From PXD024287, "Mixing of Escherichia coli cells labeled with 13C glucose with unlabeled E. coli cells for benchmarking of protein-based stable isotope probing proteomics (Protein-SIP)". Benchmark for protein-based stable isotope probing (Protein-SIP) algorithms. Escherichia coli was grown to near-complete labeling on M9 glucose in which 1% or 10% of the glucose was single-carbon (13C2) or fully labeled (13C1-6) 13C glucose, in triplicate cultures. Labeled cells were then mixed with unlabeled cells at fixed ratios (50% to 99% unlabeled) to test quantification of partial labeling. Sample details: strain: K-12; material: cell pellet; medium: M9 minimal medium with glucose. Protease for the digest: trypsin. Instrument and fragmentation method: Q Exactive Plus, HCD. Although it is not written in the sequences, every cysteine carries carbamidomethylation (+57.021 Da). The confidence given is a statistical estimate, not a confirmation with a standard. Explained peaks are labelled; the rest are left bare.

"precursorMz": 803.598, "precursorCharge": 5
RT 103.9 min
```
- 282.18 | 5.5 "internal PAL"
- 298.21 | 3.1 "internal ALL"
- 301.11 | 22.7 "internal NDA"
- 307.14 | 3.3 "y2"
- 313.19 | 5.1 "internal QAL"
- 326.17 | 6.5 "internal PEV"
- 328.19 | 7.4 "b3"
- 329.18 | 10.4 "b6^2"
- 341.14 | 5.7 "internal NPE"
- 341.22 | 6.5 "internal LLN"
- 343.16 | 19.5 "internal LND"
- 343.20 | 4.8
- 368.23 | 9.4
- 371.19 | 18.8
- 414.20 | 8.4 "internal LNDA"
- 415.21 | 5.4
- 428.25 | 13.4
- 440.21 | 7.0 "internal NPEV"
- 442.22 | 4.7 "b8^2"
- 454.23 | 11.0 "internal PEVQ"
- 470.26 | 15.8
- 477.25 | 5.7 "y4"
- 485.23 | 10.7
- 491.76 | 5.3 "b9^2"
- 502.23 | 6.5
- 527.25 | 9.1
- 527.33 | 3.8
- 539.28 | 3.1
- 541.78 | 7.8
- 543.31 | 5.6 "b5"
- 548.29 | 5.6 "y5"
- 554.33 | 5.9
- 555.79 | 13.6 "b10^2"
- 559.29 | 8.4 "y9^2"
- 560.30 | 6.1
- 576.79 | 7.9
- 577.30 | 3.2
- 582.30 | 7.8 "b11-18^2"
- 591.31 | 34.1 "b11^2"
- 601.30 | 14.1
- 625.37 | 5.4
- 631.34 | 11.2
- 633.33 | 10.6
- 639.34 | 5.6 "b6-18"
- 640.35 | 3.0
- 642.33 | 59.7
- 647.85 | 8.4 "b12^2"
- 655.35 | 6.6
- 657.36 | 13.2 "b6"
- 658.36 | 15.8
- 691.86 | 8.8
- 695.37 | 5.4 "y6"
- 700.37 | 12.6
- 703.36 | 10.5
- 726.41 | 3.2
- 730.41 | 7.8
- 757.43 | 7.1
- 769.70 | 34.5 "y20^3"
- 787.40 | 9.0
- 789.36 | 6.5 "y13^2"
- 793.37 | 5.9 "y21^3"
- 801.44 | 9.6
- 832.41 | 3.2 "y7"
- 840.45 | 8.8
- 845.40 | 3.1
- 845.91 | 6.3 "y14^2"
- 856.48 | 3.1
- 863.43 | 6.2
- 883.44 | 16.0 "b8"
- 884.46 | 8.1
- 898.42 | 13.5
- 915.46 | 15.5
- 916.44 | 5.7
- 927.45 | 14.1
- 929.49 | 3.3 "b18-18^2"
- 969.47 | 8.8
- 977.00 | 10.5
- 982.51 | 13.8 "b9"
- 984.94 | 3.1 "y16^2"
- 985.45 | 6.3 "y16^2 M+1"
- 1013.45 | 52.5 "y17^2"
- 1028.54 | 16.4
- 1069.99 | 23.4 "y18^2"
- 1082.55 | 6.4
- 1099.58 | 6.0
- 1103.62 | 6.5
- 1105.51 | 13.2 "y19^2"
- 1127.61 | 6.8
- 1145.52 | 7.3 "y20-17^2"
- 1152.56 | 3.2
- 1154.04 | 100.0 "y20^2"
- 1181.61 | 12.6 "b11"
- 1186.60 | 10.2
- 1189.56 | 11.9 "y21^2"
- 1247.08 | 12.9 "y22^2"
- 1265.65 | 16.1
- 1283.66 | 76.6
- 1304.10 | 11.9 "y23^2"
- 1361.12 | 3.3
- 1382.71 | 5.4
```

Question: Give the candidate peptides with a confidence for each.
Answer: VLDSKNPEVQALLNDAPALGDYLDEESREHFAGLCK
Confidence: high
Could also be: none
Further peaks fit a co-eluting peptide: GDVVVMVSGALVPSGTTNTASVHVL (3+), giving y3 at 368.23, b4 at 371.19, b5 at 470.26, y5 at 554.33, b6 at 601.30, y6 at 625.37, b7 at 700.37, y7 at 726.41, b8 at 787.40, y8 at 840.45, b10 at 915.46, b11 at 1028.54, y11 at 1099.58, b12 at 1127.61, y12 at 1186.60, y13 at 1283.66